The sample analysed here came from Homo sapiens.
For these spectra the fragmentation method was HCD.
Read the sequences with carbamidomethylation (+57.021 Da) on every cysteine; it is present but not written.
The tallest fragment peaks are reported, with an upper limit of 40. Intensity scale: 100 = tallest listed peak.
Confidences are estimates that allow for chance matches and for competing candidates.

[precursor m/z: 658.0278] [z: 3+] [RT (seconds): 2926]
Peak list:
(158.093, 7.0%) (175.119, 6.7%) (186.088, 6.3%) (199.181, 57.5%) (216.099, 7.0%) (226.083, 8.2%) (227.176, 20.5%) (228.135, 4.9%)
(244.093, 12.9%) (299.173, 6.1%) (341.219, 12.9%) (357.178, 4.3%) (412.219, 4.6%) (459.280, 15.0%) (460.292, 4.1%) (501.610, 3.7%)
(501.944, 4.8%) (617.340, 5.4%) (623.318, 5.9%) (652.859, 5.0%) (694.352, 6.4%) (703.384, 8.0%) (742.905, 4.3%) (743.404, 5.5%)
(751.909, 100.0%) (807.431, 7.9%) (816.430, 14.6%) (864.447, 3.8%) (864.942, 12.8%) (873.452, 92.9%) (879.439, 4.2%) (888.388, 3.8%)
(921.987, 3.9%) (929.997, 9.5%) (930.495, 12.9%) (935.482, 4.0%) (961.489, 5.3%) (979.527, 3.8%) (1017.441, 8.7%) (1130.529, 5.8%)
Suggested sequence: IINEPTAAAIAYGLDRRGA 90%
Chemical formula: C86H142N26O27
Precursor error: +3.9 ppm
Matched intensity: 84%
Protein: Heat shock 70 kDa protein 6 (HSPA6, P17066)
Residues whose order the peaks leave open: A8-D15, R16-A19
What each peak is: [(199.181, "a2"), (216.099, "int. NE-CO"), (226.083, "int. NE-H2O"), (227.176, "b2"), (228.135, "int. IN"), (244.093, "int. NE"), (341.219, "b3"), (357.178, "int. INE"), (412.219, "int. PTAAA"), (459.280, "y4"), (617.340, "y12 2+"), (652.859, "y13 2+"), (703.384, "y14 2+"), (742.905, "y15-H2O 2+"), (743.404, "y15-H2O 2+ 13C"), (751.909, "y15 2+"), (807.431, "y16-H2O 2+"), (816.430, "y16 2+"), (864.447, "b9-NH3"), (864.942, "y17-NH3 2+"), (873.452, "y17 2+"), (929.997, "y18 2+"), (930.495, "y18 2+ 13C"), (961.489, "y9-NH3")]